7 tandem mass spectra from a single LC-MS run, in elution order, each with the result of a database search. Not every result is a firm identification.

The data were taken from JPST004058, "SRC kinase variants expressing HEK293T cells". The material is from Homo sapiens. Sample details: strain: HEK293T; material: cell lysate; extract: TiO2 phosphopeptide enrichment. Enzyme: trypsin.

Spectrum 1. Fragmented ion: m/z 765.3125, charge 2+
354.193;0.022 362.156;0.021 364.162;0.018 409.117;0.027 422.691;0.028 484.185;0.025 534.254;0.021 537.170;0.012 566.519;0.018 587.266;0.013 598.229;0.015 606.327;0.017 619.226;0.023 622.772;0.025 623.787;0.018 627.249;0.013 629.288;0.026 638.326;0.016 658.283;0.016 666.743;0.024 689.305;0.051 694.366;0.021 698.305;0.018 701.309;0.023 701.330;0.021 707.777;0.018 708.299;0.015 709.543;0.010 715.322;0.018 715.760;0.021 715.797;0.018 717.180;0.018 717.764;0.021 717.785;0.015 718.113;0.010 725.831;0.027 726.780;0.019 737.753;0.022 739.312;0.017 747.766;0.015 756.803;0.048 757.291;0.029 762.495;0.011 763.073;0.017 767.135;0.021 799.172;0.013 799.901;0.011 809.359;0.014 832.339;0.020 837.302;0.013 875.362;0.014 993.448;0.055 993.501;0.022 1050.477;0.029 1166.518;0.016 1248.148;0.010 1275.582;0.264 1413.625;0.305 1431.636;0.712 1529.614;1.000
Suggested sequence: SS[Phospho]PGAGPSDHHSASR (60%); else S[Phospho]SPGAGPSDHHSASR (30%)
Same sequence; the site is what is uncertain.
Labelled peaks under the best match:
ion	m/z
b4	409.117
b6	537.170
y13-H2O^2+	629.288
parent-NH3^2+	756.803
y7	809.359
b10-H3PO4	875.362
y9	993.448
y10	1050.477
y13	1275.582
parent	1529.614

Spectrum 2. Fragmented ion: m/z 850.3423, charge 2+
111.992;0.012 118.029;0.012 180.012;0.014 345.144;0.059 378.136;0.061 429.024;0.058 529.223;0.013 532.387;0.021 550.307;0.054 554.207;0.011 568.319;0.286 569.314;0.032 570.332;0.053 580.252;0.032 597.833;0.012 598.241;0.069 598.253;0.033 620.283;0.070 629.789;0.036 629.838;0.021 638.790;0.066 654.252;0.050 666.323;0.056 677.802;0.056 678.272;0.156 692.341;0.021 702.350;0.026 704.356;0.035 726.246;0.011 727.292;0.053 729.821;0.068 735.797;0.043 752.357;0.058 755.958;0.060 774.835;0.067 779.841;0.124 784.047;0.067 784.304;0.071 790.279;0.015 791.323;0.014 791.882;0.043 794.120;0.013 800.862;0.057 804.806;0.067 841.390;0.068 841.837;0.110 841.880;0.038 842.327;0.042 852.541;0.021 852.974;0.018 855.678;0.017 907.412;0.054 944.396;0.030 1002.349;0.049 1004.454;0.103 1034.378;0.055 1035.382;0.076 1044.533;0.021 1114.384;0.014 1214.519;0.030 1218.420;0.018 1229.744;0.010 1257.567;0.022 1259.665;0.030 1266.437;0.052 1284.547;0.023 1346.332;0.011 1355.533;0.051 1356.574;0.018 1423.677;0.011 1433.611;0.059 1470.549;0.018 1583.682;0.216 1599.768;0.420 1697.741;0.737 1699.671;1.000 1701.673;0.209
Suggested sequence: TQDPSS[Phospho]PGTT[Phospho]PPQAR (65%); else TQDPSS[Phospho]PGT[Phospho]TPPQAR (15%); else TQDPS[Phospho]SPGTT[Phospho]PPQAR (5%)
Same sequence; the site is what is uncertain.
Labelled peaks under the best match:
ion	m/z
b3	345.144
b5	529.223
y5	568.319
b6-H3PO4	598.241
y12^2+	678.272
y13^2+	735.797
parent-NH3^2+	841.837
y8	907.412
y9	1004.454
b10-H3PO4	1034.378
y12-H3PO4	1257.567
y12	1355.533
y13	1470.549
parent	1699.671

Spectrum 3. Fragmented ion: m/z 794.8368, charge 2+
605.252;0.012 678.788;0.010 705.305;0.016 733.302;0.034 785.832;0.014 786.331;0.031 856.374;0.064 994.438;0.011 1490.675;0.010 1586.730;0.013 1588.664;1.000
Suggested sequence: MTFSEHPY[Phospho]NNLR (90%)
Cleavages seen: 3 of 11
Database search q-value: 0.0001
Residues the ladder does not order: M1-T2, S4-H6, P7-R12
Labelled peaks:
ion	m/z
y9^2+	605.252
y10^2+	678.788
a6	705.305
b6	733.302
parent-H2O^2+	785.832
parent-NH3^2+	786.331
y6	856.374
parent	1588.664

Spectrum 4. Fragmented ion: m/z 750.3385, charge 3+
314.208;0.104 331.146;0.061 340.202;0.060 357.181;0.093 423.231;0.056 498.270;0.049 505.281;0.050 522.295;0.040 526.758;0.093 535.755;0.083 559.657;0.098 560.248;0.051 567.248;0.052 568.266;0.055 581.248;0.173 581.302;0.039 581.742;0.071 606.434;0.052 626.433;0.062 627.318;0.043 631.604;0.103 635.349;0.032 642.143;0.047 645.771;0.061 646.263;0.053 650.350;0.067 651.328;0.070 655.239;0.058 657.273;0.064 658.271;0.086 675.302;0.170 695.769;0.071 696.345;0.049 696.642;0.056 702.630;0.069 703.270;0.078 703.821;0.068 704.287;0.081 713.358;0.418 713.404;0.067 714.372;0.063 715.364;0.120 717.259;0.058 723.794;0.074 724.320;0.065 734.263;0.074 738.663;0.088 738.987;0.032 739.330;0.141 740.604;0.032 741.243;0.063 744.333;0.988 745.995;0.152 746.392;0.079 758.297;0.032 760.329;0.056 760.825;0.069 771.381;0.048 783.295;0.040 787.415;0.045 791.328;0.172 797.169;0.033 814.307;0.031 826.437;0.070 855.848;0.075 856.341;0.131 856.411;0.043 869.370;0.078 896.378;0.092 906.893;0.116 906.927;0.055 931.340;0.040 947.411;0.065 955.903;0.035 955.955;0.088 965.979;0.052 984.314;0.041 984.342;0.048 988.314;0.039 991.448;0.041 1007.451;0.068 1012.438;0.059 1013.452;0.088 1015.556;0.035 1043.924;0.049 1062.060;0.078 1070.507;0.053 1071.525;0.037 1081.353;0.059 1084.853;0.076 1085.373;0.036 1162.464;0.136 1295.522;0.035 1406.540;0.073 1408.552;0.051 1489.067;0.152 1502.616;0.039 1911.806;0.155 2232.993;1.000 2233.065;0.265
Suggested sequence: QPLTVEHMY[Phospho]EDISQDHVK (99%)
Cleavages seen: 9 of 17
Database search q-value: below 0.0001
Residues the ladder does not order: Q1-P2, T4-V5, H7-M8, E10-D11, S13-Q14, D15-K18
Labelled peaks:
ion	m/z
internal LTV	314.208
y6^2+	357.181
b4-NH3	423.231
y4	498.270
b5-NH3	522.295
y9-H2O^2+	526.758
y9^2+	535.755
b9-H2O^2+	581.248
b9-NH3^2+	581.742
b10-H2O^2+	645.771
b10-NH3^2+	646.263
b6-H2O	650.350
b6-NH3	651.328
y10^2+	657.273
y16^3+	675.302
y6-NH3	696.345
b11-H2O^2+	703.270
y6	713.358
parent-H2O^3+	744.333
b7-H2O	787.415
y12^2+	791.328
y7	826.437
y13^2+	855.848
y14-H2O^2+	896.378
y15^2+	955.903
y16^2+	1012.438
y9	1070.507
b9-NH3	1162.464
y10-H2O	1295.522
b11-NH3	1406.540

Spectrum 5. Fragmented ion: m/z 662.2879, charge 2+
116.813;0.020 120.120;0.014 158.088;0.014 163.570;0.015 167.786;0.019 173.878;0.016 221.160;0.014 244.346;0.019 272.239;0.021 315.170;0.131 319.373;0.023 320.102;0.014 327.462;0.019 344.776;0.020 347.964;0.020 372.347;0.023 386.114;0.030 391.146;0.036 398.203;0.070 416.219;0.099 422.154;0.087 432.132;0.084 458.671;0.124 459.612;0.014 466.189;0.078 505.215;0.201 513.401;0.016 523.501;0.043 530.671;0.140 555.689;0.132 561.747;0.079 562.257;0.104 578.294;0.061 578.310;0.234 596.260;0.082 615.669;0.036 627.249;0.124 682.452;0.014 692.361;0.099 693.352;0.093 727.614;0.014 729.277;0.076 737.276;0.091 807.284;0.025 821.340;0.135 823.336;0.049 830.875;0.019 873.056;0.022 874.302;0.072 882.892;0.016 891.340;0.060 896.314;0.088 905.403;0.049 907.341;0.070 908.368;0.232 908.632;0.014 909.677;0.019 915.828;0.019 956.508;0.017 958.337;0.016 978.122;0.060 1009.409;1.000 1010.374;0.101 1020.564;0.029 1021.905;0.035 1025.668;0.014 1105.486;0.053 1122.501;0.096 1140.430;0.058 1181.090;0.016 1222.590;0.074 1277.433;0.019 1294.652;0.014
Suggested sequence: NSITSY[Phospho]FGAAGR (90%)
Cleavages seen: 5 of 11
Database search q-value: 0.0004
Residues the ladder does not order: N1-S2, F7-R12
Labelled peaks:
ion	m/z
b3	315.170
b4-H2O	398.203
b4	416.219
y9^2+	505.215
y10^2+	561.747
y6	578.310
y11-H2O^2+	596.260
y7	821.340
y8-NH3	891.340
y8	908.368
y9	1009.409
y10-NH3	1105.486
y10	1122.501

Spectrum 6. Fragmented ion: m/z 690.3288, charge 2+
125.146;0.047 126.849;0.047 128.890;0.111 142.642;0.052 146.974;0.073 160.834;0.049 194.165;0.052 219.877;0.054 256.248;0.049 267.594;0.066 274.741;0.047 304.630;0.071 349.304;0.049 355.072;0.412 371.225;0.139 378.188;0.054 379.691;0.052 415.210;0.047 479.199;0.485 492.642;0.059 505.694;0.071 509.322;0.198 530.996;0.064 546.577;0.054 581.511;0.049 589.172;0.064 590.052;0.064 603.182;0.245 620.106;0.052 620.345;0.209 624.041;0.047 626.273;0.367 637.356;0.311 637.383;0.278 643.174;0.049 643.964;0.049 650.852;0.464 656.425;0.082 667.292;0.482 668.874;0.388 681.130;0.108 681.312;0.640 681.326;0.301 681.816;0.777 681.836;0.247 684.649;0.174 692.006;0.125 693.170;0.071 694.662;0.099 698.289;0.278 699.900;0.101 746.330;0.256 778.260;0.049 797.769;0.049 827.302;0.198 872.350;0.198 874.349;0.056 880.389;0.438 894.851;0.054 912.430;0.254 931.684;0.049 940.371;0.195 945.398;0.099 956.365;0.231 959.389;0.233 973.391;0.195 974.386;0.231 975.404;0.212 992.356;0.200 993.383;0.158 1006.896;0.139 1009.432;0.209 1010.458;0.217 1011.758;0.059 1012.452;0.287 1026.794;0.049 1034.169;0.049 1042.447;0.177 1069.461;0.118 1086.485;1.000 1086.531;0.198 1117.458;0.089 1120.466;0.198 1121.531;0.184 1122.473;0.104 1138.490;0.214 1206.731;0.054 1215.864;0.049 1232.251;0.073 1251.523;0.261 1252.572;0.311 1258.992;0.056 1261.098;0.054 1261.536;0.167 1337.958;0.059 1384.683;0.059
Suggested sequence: KLEEY[Phospho]ETLFK (99%)
Cleavages seen: 8 of 9
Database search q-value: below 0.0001
Residues the ladder does not order: F9-K10
Labelled peaks:
ion	m/z
b3	371.225
y9^2+	626.273
y5	637.356
parent-H2O^2+	681.326
parent-NH3^2+	681.816
b6	872.350
y6	880.389
a7	945.398
b7-NH3	956.365
b7	973.391
b7 isotope	974.386
y7	1009.432
b8-NH3	1069.461
b8	1086.485
y8-H2O	1120.466
y8	1138.490

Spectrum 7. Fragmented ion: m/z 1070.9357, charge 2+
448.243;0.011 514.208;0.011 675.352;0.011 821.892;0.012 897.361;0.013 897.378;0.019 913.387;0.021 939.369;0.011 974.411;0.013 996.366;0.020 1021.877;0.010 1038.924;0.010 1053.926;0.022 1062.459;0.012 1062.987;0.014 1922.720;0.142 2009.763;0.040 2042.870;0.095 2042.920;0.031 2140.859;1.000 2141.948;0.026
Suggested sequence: S[Phospho]KHEEEEWTDDDLVESL (45%); else SKHEEEEWT[Phospho]DDDLVESL (45%)
Same sequence; the site is what is uncertain.
Labelled peaks under the best match:
ion	m/z
y6	675.352
b14^2+	897.361
b16-H2O^2+	996.366
b15	1922.720
b16	2009.763
parent	2140.859